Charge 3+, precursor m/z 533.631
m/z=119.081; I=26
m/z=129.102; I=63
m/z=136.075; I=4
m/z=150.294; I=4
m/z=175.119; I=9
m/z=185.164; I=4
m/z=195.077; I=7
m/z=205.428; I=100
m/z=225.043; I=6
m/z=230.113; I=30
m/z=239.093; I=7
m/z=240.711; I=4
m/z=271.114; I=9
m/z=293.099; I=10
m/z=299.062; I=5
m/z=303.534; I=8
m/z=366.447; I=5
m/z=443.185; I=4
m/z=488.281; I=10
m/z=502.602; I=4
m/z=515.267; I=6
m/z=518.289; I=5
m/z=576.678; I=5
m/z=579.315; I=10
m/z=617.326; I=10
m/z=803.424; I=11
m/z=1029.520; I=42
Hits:
  TQIVKPESVEEAIR 0.99
Modified residues: none
Share of listed intensity explained: 31%
Source protein: 2-oxoglutarate ferredoxin oxidoreductase subunit gamma (PFDSM3638_08900, A0A5C0XRI6)
Residues: 133-146
Matched peaks: 175.119 -> y1 +R | 488.281 -> y4 +EAI | 617.326 -> y5 +E | 803.424 -> y7 +SV | 1029.520 -> y9 +PE | 515.267 -> y9^2 | 579.315 -> y10^2 +K | 230.113 -> b2 +TQ

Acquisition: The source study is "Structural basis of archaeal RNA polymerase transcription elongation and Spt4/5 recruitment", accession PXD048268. The sample was sourced from Pyrococcus furiosus. Sample conditions: material: His-tag affinity eluate from cell lysate; genotype: His-tagged rpoD (RNA polymerase subunit D); treatment: pulldown bait: His-tagged RNA polymerase; time: 12 hours growth; medium: half-strength SME with yeast extract, peptone, pyruvate; setting: 95 °C, anaerobic. For digestion, trypsin was used. For these measurements the instrument was Q Exactive HF.